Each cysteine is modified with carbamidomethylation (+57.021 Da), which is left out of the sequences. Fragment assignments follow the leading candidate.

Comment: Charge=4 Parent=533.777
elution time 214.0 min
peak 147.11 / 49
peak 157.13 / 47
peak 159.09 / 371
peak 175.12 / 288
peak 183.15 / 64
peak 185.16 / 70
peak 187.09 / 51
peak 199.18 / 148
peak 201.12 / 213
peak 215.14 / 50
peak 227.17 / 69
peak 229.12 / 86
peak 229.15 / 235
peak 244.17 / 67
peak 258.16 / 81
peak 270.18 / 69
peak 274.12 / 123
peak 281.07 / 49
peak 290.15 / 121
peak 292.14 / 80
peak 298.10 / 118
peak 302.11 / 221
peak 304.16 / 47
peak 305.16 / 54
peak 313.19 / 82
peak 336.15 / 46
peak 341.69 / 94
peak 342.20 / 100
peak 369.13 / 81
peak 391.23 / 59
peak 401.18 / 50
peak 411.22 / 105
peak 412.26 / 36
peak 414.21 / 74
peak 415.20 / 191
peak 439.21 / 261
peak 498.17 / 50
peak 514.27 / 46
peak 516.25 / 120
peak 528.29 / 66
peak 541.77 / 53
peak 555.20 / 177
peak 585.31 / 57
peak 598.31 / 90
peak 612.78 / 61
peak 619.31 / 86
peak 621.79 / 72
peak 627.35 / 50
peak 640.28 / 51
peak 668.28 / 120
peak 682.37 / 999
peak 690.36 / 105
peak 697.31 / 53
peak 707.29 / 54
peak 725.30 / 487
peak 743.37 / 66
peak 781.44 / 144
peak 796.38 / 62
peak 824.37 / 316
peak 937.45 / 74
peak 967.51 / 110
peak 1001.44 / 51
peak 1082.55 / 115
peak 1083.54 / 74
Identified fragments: 682.37 (y6), 725.30 (b7), 159.09 (Imm-W), 824.37 (b8), 439.21 (int. PGHF), 302.11 (int. DW), 201.12 (int. ID-CO), 415.20 (int. IDW), 555.20 (b5), 199.18 (int. II-CO), 781.44 (y7), 668.28 (b6), 298.10 (b2), 967.51 (y8), 341.69 (y6^2), 598.31 (y10^2), 229.12 (int. ID), 369.13 (b3), 292.14 (int. PGH), 937.45 (b9), 227.17 (int. II), 270.18 (int. IGV), 244.17 (y2), 528.29 (y4), 796.38 (a8), 391.23 (y3), 585.31 (y5), 707.29 (b7-H2O), 697.31 (a7), 541.77 (y9^2), 640.28 (a6), 401.18 (int. DWV), 498.17 (b4), 147.11 (y1)
Rank 1: CHAEGIGVIIDWVPGHFPK (fair) or CHAEGIGVILDWVPGHFPK (speculative)
Precursor neutral mass: 2131.079 Da

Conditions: Sample details: organism: Synechococcus; treatment: cyanophage infection. Peptides were produced with trypsin as the protease. Note that the data were acquired on Q Exactive with HCD fragmentation.